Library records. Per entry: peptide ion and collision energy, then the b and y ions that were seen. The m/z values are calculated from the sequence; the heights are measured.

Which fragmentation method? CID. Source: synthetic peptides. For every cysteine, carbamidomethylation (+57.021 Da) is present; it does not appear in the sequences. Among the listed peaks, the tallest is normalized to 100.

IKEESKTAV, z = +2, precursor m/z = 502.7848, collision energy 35
1) <189.123, 4> [y2]
2) <242.186, 25> [b2]
3) <290.171, 2> [y3]
4) <371.229, 12> [b3]
5) <408.727, 2> [b7^2]
6) <418.266, 5> [y4]
7) <444.245, 27> [b8^2]
8) <446.243, 58> [y8^2]
9) <587.304, 3> [b5]
10) <634.341, 17> [y6]
11) <715.398, 12> [b6]
12) <763.383, 100> [y7]
13) <816.446, 5> [b7]
14) <887.483, 2> [b8]
15) <891.478, 3> [y8]

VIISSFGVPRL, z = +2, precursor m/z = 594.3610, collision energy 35
1) <213.160, 10> [b2]
2) <288.203, 3> [y2]
3) <326.244, 7> [b3]
4) <385.256, 100> [y3]
5) <413.276, 6> [b4]
6) <484.324, 17> [y4]
7) <488.285, 21> [y9^2]
8) <500.308, 7> [b5]
9) <528.814, 37> [b10^2]
10) <541.346, 50> [y5]
11) <544.827, 3> [y10^2]
12) <647.376, 14> [b6]
13) <688.414, 26> [y6]
14) <704.398, 9> [b7]
15) <775.446, 19> [y7]
16) <803.466, 52> [b8]
17) <862.478, 29> [y8]
18) <900.519, 3> [b9]
19) <975.562, 33> [y9]
20) <1056.620, 1> [b10]

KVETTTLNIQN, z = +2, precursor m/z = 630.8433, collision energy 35
1) <228.171, 5> [b2]
2) <261.119, 29> [y2]
3) <357.213, 20> [b3]
4) <374.203, 18> [y3]
5) <387.224, 2> [b7^2]
6) <444.245, 6> [b8^2]
7) <458.261, 13> [b4]
8) <488.246, 51> [y4]
9) <500.787, 48> [b9^2]
10) <559.309, 33> [b5]
11) <564.817, 84> [b10^2]
12) <601.330, 21> [y5]
13) <660.356, 24> [b6]
14) <702.378, 24> [y6]
15) <773.440, 95> [b7]
16) <803.426, 14> [y7]
17) <887.483, 63> [b8]
18) <904.473, 17> [y8]
19) <1000.567, 100> [b9]
20) <1033.516, 7> [y9]
21) <1128.626, 54> [b10]
22) <1132.584, 19> [y10]

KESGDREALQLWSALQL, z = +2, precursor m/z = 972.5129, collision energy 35
1) <345.177, 2> [b3]
2) <373.245, 4> [y3]
3) <444.282, 2> [y4]
4) <517.225, 7> [b5]
5) <531.314, 6> [y5]
6) <557.778, 3> [b10^2]
7) <614.320, 6> [b11^2]
8) <673.326, 5> [b6]
9) <707.360, 10> [b12^2]
10) <714.404, 2> [y12^2]
11) <717.393, 12> [y6]
12) <750.876, 12> [b13^2]
13) <786.394, 34> [b14^2]
14) <800.428, 3> [y14^2]
15) <802.369, 9> [b7]
16) <830.477, 8> [y7]
17) <842.936, 56> [b15^2]
18) <843.944, 7> [y15^2]
19) <873.406, 13> [b8]
20) <906.966, 100> [b16^2]
21) <908.465, 24> [y16^2]
22) <958.536, 8> [y8]
23) <986.490, 16> [b9]
24) <1071.620, 3> [y9]
25) <1114.549, 35> [b10]
26) <1142.657, 1> [y10]
27) <1227.633, 41> [b11]
28) <1413.712, 42> [b12]
29) <1427.801, 21> [y12]
30) <1500.744, 5> [b13]
31) <1571.781, 6> [b14]
32) <1599.849, 2> [y14]
33) <1684.865, 13> [b15]
34) <1686.881, 4> [y15]
35) <1815.924, 3> [y16]

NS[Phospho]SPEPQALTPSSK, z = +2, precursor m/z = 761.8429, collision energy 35
1) <234.145, 2> [y2]
2) <282.049, 5> [b2]
3) <321.177, 5> [y3]
4) <369.081, 5> [b3]
5) <418.230, 100> [y4]
6) <464.759, 5> [y9^2]
7) <519.277, 99> [y5]
8) <577.806, 24> [y11^2]
9) <595.176, 18> [b5]
10) <621.322, 16> [y12^2]
11) <632.361, 19> [y6]
12) <692.229, 2> [b6]
13) <703.398, 71> [y7]
14) <704.821, 52> [y13^2]
15) <820.287, 6> [b7]
16) <831.457, 2> [y8]
17) <891.324, 2> [b8]
18) <928.510, 82> [y9]
19) <1004.408, 13> [b9]
20) <1057.552, 4> [y10]
21) <1105.456, 20> [b10]
22) <1154.605, 64> [y11]
23) <1241.637, 7> [y12]
24) <1376.573, 1> [b13]

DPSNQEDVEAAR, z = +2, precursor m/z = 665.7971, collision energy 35
1) <213.087, 4> [b2]
2) <246.156, 15> [y2]
3) <300.119, 15> [b3]
4) <317.193, 40> [y3]
5) <330.669, 2> [y6^2]
6) <414.162, 19> [b4]
7) <446.236, 78> [y4]
8) <459.220, 7> [y8^2]
9) <516.241, 6> [y9^2]
10) <542.221, 48> [b5]
11) <545.304, 50> [y5]
12) <559.757, 21> [y10^2]
13) <608.284, 43> [y11^2]
14) <660.331, 52> [y6]
15) <671.263, 4> [b6]
16) <786.290, 19> [b7]
17) <789.374, 100> [y7]
18) <885.358, 28> [b8]
19) <917.432, 60> [y8]
20) <1014.401, 19> [b9]
21) <1031.475, 41> [y9]
22) <1085.438, 7> [b10]
23) <1118.507, 22> [y10]
24) <1156.475, 13> [b11]

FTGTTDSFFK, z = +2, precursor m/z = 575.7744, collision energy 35
1) <249.123, 28> [b2]
2) <294.181, 3> [y2]
3) <407.193, 4> [b4]
4) <441.250, 3> [y3]
5) <451.716, 1> [y8^2]
6) <508.240, 4> [b5]
7) <528.282, 11> [y4]
8) <623.267, 2> [b6]
9) <643.309, 8> [y5]
10) <744.356, 18> [y6]
11) <845.404, 7> [y7]
12) <857.368, 2> [b8]
13) <902.425, 100> [y8]
14) <1003.473, 7> [y9]
15) <1004.436, 8> [b9]

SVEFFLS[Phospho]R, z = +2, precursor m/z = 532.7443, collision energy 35
1) <175.119, 10> [y1]
2) <187.108, 58> [b2]
3) <301.639, 4> [y4^2]
4) <316.150, 43> [b3]
5) <342.117, 39> [y2]
6) <375.173, 6> [y5^2]
7) <439.694, 100> [y6^2]
8) <455.201, 60> [y3]
9) <463.219, 44> [b4]
10) <489.228, 32> [y7^2]
11) <602.270, 52> [y4]
12) <610.287, 18> [b5]
13) <723.371, 19> [b6]
14) <749.338, 88> [y5]
15) <878.381, 100> [y6]
16) <890.370, 6> [b7]

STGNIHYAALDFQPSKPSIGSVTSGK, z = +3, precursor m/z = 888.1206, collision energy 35
1) <291.166, 3> [y3]
2) <360.151, 3> [b4]
3) <392.214, 6> [y4]
4) <473.235, 7> [b5]
5) <491.282, 2> [y5]
6) <530.803, 8> [y11^2]
7) <572.275, 5> [b11^2]
8) <574.320, 2> [y12^2]
9) <578.314, 2> [y6]
10) <610.294, 17> [b6]
11) <622.846, 47> [y13^2]
12) <635.336, 11> [y7]
13) <645.809, 5> [b12^2]
14) <686.875, 3> [y14^2]
15) <709.839, 3> [b13^2]
16) <748.420, 6> [y8]
17) <758.365, 4> [b14^2]
18) <760.409, 70> [y15^2]
19) <773.358, 21> [b7]
20) <801.881, 5> [b15^2]
21) <817.923, 13> [y16^2]
22) <835.452, 10> [y9]
23) <844.395, 16> [b8]
24) <865.928, 13> [b16^2]
25) <874.465, 5> [y17^2]
26) <909.983, 11> [y18^2]
27) <914.455, 6> [b17^2]
28) <915.432, 16> [b9]
29) <932.505, 100> [y10]
30) <945.502, 53> [y19^2]
31) <957.971, 3> [b18^2]
32) <1014.513, 2> [b19^2]
33) <1027.034, 61> [y20^2]
34) <1028.516, 4> [b10]
35) <1043.024, 3> [b20^2]
36) <1060.600, 10> [y11]
37) <1086.540, 6> [b21^2]
38) <1095.563, 93> [y21^2]
39) <1136.074, 3> [b22^2]
40) <1143.543, 50> [b11]
41) <1147.632, 5> [y12]
42) <1152.105, 13> [y22^2]
43) <1186.598, 5> [b23^2]
44) <1230.114, 5> [b24^2]
45) <1237.637, 7> [y24^2]
46) <1244.684, 70> [y13]
47) <1258.624, 4> [b25^2]
48) <1290.611, 11> [b12]
49) <1418.670, 45> [b13]
50) <1519.812, 1> [y15]
51) <1602.755, 2> [b15]
52) <1730.850, 2> [b16]

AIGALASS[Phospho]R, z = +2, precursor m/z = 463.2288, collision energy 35
1) <175.119, 6> [y1]
2) <185.128, 26> [b2]
3) <242.150, 15> [b3]
4) <307.139, 4> [y5^2]
5) <313.187, 45> [b4]
6) <342.117, 5> [y2]
7) <342.657, 2> [y6^2]
8) <371.168, 11> [y7^2]
9) <426.271, 51> [b5]
10) <427.710, 17> [y8^2]
11) <429.149, 24> [y3]
12) <497.308, 24> [b6]
13) <500.186, 65> [y4]
14) <584.340, 5> [b7]
15) <613.271, 59> [y5]
16) <684.308, 10> [y6]
17) <741.329, 100> [y7]
18) <751.339, 5> [b8]

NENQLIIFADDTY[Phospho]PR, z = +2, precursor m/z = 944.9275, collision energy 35
1) <272.172, 3> [y2]
2) <358.136, 2> [b3]
3) <486.194, 6> [b4]
4) <515.201, 10> [y3]
5) <589.250, 3> [y9^2]
6) <599.278, 16> [b5]
7) <616.249, 8> [y4]
8) <712.362, 44> [b6]
9) <731.276, 13> [y5]
10) <766.363, 2> [y12^2]
11) <823.385, 11> [y13^2]
12) <825.446, 32> [b7]
13) <846.303, 39> [y6]
14) <887.906, 14> [y14^2]
15) <917.340, 65> [y7]
16) <972.515, 12> [b8]
17) <1043.552, 13> [b9]
18) <1064.408, 100> [y8]
19) <1158.579, 7> [b10]
20) <1177.493, 94> [y9]
21) <1273.606, 6> [b11]
22) <1290.577, 34> [y10]
23) <1374.654, 10> [b12]
24) <1403.661, 11> [y11]
25) <1531.719, 2> [y12]
26) <1617.683, 15> [b13]
27) <1645.762, 1> [y13]

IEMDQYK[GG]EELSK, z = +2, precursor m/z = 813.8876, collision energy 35
1) <234.145, 5> [y2]
2) <243.134, 11> [b2]
3) <347.229, 16> [y3]
4) <374.174, 4> [b3]
5) <476.271, 22> [y4]
6) <489.201, 14> [b4]
7) <505.761, 2> [y7^2]
8) <569.791, 6> [y8^2]
9) <605.314, 48> [y5]
10) <617.260, 7> [b5]
11) <627.304, 12> [y9^2]
12) <640.777, 1> [b9^2]
13) <692.824, 100> [y10^2]
14) <697.319, 1> [b10^2]
15) <740.835, 4> [b11^2]
16) <757.346, 77> [y11^2]
17) <780.323, 18> [b6]
18) <847.452, 50> [y6]
19) <1010.515, 50> [y7]
20) <1022.461, 21> [b7]
21) <1138.574, 30> [y8]
22) <1151.504, 17> [b8]
23) <1253.601, 32> [y9]
24) <1280.546, 11> [b9]
25) <1384.641, 26> [y10]
26) <1393.630, 23> [b10]
27) <1480.662, 10> [b11]
28) <1513.684, 1> [y11]

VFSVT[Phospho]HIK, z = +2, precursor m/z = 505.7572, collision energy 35
1) <147.113, 1> [y1]
2) <247.144, 17> [b2]
3) <260.197, 2> [y2]
4) <334.176, 8> [b3]
5) <382.689, 8> [y6^2]
6) <397.256, 4> [y3]
7) <456.223, 100> [y7^2]
8) <578.270, 5> [y4]
9) <677.338, 4> [y5]
10) <751.317, 2> [b6]
11) <764.370, 63> [y6]
12) <864.402, 7> [b7]
13) <911.439, 3> [y7]